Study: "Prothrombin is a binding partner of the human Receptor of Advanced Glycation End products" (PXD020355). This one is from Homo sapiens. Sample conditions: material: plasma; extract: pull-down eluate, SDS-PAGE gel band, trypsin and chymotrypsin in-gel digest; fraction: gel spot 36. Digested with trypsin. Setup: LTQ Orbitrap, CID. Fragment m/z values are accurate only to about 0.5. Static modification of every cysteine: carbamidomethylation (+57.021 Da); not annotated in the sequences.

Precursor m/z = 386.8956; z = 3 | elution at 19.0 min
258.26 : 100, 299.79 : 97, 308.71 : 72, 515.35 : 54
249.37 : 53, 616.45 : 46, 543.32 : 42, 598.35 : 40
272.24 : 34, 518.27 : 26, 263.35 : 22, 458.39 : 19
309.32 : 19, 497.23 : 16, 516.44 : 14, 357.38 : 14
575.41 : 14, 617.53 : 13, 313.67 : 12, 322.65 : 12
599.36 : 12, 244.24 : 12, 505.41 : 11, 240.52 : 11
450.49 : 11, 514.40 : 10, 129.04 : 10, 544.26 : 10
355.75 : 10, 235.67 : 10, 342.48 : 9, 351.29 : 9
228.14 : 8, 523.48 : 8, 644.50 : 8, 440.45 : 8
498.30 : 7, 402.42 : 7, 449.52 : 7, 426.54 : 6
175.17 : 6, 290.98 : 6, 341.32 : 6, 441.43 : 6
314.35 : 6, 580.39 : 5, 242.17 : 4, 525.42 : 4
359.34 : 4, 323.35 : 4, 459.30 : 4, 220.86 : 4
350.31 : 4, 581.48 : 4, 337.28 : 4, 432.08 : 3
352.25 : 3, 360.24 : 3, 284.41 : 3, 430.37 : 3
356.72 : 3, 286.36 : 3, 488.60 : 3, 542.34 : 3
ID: LKDSVTGTLPK (0.99)
Monoisotopic mass: 1157.6656 Da
Mass error: -0.5 ppm
Matched intensity: 52%
Bonds covered: 6 of 10
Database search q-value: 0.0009
Source protein: Plasma kallikrein (KLKB1, P03952)
Taxon: Homo sapiens
Stretches of unproven order: D3-V5, T8-L9, P10-K11
Annotation: 242.17 -> b2, 244.24 -> y2, 258.26 -> y5 2+, 263.35 -> b5-H2O 2+, 272.24 -> b5 2+, 308.71 -> y6 2+, 322.65 -> b6 2+, 342.48 -> b7-H2O 2+, 351.29 -> b7 2+, 357.38 -> y3 or b3, 458.39 -> y4, 514.40 -> y10-H2O 2+, 515.35 -> y5, 516.44 -> y5 isotope, 523.48 -> y10 2+, 525.42 -> b5-H2O, 543.32 -> b5, 544.26 -> b5 isotope, 616.45 -> y6, 617.53 -> y6 isotope, 644.50 -> b6